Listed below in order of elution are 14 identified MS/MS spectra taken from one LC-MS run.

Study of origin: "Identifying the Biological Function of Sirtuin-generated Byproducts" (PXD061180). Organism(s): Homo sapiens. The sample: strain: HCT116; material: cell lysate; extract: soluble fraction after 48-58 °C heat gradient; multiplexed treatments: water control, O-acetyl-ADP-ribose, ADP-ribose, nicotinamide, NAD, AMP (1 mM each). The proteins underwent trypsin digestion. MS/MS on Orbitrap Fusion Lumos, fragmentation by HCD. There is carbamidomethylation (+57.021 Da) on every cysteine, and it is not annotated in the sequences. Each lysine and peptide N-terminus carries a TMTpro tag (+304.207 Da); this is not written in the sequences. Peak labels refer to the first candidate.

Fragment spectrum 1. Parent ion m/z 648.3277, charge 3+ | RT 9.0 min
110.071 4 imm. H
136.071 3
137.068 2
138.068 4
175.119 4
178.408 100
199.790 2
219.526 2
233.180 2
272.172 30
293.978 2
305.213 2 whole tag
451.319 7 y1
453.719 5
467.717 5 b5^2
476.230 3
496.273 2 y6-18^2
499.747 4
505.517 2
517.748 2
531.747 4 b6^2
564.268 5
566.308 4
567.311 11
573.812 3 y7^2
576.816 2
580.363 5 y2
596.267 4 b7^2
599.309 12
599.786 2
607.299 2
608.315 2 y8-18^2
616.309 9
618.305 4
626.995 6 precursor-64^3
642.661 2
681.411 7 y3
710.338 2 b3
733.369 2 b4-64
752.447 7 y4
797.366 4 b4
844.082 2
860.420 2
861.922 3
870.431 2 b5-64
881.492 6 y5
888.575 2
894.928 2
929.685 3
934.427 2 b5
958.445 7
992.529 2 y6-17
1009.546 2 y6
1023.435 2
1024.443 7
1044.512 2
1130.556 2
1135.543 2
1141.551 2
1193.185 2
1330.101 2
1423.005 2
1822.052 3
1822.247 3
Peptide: M[Oxidation]EESHQEATEK (confidence 99%)
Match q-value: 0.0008 | Protein's organism: Homo sapiens

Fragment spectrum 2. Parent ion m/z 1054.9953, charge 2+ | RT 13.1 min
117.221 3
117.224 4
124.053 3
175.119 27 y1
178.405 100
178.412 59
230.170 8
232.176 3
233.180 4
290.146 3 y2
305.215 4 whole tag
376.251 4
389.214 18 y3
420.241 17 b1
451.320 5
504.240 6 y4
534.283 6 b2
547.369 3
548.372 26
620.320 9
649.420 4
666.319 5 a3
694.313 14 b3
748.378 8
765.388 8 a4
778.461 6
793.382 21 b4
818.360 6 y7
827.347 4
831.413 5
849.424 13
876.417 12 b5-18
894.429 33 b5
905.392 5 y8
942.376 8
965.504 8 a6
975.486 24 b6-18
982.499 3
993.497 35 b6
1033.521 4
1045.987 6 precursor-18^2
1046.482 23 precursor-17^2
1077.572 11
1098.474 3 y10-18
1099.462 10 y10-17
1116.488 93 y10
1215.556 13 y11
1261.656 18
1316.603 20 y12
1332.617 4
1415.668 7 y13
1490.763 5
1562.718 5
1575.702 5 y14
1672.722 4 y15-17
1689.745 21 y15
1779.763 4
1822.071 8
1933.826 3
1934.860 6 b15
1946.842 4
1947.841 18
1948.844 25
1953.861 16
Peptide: DNCVTVPNSGQEDVDR (confidence 99%)
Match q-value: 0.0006 | Protein's organism: Homo sapiens

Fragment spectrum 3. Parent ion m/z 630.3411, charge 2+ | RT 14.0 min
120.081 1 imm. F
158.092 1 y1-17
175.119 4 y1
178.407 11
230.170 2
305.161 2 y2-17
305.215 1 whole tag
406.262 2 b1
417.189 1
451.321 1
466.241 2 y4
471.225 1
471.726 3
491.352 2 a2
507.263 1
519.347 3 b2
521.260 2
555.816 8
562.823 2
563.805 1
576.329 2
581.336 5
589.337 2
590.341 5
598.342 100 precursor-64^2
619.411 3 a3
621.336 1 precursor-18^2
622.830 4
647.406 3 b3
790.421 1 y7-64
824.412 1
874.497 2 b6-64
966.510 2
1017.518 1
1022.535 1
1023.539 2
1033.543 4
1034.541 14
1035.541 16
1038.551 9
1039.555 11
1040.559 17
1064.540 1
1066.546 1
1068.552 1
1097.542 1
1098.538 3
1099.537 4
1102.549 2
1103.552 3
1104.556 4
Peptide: TIQM[Oxidation]GSFR (confidence 90%)
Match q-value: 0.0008 | Protein's organism: Homo sapiens

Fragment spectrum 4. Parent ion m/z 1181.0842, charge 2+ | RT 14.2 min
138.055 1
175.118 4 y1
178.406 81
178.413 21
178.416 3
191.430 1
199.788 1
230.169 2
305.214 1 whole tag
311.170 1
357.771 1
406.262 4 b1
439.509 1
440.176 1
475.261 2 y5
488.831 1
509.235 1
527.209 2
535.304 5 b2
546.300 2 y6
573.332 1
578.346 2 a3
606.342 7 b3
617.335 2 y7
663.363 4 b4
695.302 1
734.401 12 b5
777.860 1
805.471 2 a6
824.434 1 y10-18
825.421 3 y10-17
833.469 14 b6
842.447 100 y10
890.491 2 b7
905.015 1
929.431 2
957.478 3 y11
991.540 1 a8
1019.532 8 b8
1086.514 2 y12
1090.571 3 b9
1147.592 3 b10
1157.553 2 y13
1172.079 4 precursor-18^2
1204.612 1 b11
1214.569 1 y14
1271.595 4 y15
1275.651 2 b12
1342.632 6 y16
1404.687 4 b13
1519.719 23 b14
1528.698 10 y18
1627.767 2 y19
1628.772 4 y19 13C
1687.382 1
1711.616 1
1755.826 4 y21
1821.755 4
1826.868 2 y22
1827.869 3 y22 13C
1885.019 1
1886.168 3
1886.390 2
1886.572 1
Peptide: TEAGAVGEAGGAEDPGAAAGGSVR (confidence 99%)
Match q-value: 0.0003 | Protein's organism: Homo sapiens

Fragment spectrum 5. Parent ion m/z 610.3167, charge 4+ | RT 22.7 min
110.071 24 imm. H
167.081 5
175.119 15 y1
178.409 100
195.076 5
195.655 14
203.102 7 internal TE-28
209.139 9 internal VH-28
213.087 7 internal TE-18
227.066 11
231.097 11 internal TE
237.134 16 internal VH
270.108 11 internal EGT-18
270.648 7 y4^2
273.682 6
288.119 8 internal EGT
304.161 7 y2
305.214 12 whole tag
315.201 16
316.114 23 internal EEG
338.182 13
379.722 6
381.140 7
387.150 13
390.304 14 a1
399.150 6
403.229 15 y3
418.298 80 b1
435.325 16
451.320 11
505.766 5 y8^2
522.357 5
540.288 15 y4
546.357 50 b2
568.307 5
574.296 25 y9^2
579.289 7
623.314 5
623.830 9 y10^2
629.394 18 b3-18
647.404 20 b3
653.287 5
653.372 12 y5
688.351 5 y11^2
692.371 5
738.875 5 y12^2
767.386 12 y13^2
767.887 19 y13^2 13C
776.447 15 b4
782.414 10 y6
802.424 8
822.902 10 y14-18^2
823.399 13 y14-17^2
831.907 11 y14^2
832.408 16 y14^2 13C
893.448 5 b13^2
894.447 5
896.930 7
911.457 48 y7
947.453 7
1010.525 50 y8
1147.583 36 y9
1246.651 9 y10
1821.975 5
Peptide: IQTEEGTEVHVEELHVER (confidence 99%)
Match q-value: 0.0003 | Protein's organism: Homo sapiens

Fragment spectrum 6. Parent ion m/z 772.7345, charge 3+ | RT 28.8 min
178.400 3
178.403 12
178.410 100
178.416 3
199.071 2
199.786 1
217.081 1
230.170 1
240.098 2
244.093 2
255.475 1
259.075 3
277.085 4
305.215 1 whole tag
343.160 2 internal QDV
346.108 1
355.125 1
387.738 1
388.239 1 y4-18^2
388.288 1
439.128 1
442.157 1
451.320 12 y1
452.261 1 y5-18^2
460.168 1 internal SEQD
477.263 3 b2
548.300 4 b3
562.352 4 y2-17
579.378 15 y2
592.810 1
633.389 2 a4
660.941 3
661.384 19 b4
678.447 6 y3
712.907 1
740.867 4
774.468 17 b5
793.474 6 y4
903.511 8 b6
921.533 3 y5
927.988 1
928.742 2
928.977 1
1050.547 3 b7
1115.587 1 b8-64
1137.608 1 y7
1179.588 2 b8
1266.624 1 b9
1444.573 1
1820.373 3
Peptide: GDALIEM[Oxidation]ESEQDVQK (confidence 99%)
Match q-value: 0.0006 | Protein's organism: Homo sapiens

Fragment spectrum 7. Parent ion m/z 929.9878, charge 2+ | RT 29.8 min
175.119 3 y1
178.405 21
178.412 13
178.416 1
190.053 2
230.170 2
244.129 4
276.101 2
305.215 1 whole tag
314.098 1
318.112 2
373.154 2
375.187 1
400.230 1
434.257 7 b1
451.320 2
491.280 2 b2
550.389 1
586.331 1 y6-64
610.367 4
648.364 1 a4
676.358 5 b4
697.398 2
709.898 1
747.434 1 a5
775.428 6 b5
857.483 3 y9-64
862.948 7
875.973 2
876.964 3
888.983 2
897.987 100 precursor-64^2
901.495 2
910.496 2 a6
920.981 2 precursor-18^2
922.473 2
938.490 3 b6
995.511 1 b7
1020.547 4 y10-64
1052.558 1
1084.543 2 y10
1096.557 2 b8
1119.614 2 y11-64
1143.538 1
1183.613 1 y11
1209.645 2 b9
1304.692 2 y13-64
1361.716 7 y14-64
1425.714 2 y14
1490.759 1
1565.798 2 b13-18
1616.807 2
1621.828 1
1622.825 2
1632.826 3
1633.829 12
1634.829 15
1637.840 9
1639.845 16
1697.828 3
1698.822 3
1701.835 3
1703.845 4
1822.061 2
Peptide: EGGQVYGTLGGM[Oxidation]LTR (confidence 90%)
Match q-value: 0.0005 | Protein's organism: Homo sapiens

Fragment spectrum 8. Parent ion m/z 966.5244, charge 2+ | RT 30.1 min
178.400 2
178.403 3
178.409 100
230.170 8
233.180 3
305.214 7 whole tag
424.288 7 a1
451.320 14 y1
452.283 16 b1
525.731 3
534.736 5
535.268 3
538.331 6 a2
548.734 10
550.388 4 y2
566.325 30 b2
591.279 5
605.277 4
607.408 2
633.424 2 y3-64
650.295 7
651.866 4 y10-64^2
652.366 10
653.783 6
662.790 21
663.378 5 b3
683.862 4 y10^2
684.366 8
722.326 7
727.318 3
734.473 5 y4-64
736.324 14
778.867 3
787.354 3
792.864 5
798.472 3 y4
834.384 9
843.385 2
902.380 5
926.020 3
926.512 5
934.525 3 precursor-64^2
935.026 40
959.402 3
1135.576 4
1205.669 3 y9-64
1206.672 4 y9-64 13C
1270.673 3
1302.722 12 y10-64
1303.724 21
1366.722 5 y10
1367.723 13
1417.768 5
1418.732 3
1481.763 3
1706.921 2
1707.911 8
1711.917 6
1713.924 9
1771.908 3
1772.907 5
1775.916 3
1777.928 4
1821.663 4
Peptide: FNPPTGTDTM[Oxidation]VK (confidence 99%)
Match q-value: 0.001 | Protein's organism: Homo sapiens

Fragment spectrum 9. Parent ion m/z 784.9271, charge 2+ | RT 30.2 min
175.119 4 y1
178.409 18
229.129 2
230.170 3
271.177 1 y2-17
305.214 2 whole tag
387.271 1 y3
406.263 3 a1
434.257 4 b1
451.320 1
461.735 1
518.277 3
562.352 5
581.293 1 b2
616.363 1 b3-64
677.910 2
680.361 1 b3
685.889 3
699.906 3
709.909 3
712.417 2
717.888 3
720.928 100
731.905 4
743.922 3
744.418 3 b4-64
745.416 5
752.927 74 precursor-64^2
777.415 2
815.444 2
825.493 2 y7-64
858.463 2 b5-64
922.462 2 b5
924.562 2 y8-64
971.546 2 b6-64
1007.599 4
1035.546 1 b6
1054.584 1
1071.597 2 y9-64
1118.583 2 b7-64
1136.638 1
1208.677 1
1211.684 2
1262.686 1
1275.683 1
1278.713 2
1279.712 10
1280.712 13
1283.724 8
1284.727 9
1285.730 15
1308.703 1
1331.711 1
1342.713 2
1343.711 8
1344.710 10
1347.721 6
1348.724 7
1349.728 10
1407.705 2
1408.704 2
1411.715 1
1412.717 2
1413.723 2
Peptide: EM[Oxidation]VQNLM[Oxidation]VLR (confidence 90%)
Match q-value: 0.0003 | Protein's organism: Homo sapiens

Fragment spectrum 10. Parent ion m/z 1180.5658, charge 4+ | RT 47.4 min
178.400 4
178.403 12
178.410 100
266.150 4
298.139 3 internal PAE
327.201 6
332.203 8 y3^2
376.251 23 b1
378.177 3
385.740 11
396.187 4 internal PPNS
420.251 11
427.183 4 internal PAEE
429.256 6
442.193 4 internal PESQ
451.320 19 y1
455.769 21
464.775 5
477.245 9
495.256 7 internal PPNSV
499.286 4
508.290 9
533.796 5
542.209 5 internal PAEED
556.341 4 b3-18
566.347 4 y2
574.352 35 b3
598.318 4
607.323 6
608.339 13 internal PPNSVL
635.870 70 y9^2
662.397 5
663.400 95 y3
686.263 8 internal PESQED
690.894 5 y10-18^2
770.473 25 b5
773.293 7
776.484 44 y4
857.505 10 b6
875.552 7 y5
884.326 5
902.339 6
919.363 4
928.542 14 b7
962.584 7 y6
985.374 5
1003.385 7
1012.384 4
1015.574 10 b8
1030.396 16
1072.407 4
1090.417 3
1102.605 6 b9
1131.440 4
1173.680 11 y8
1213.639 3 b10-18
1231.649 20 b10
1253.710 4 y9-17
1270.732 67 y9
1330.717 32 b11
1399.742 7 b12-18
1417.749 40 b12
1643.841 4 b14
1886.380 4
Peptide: APTPVSASSEVSPESQEDSETPAEEDSGSEQPPNSVLPDK (confidence 90%)
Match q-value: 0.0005 | Protein's organism: Homo sapiens

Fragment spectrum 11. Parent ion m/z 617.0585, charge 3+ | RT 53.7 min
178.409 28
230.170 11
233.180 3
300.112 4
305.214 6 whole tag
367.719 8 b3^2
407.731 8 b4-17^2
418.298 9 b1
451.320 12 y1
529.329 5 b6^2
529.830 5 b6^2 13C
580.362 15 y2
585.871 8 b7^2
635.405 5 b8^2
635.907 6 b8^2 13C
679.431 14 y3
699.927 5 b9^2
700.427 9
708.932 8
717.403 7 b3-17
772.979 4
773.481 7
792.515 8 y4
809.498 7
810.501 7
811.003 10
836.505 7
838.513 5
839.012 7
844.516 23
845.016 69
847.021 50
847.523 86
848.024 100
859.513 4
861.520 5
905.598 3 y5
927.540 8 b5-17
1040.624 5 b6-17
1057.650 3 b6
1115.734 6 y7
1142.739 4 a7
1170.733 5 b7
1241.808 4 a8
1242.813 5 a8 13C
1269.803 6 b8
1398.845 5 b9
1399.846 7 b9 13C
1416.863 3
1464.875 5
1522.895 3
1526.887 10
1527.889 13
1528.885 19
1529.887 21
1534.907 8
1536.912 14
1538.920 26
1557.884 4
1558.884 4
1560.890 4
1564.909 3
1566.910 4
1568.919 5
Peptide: ICRPLLIVEK (confidence 99%)
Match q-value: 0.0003 | Protein's organism: Homo sapiens

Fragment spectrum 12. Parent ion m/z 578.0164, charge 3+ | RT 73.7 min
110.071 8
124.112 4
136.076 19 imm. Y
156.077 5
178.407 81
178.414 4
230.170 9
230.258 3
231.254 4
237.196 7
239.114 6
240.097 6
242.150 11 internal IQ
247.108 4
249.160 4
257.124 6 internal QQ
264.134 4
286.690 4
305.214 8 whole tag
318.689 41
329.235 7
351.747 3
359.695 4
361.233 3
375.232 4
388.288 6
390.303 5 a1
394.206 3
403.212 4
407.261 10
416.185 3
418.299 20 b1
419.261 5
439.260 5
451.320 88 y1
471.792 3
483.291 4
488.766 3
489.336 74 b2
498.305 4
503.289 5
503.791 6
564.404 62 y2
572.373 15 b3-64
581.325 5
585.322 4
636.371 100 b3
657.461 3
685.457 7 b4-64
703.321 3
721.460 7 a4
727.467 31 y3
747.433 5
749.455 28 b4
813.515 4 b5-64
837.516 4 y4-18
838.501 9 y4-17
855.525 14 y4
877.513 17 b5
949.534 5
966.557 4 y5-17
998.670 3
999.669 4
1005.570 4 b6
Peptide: LAM[Oxidation]IQQYLK (confidence 99%)
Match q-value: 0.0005 | Protein's organism: Homo sapiens

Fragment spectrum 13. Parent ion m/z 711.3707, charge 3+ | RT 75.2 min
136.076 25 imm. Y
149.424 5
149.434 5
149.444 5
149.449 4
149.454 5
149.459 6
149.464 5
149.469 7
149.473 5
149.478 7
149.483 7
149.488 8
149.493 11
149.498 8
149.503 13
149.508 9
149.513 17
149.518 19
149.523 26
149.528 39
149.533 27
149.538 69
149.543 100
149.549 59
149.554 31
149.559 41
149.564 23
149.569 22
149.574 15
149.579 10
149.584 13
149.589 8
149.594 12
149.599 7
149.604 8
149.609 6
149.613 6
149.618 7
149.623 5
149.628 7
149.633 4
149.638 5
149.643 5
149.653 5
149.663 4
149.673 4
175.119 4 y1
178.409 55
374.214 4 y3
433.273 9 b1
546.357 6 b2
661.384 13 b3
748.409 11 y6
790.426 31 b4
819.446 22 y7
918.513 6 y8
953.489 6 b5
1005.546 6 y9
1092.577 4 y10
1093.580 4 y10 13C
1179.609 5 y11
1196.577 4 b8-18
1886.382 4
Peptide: QLDEYSSSVANFLQAR (confidence 99%)
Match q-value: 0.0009 | Protein's organism: Homo sapiens

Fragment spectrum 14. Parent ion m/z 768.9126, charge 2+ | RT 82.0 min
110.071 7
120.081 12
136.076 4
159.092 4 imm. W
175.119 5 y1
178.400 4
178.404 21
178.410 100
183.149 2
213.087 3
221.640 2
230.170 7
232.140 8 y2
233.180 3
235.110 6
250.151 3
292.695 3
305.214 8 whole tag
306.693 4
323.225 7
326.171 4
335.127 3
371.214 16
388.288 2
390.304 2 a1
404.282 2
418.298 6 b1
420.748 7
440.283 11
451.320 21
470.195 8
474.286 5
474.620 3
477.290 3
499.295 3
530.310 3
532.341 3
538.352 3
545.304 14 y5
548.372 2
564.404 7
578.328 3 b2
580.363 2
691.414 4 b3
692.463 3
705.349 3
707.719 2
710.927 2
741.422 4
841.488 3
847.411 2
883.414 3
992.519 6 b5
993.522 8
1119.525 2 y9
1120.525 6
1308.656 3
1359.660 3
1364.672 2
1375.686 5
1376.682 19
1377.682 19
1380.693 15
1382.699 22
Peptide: LCLWDLAEGR (confidence 90%)
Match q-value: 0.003 | Protein's organism: Homo sapiens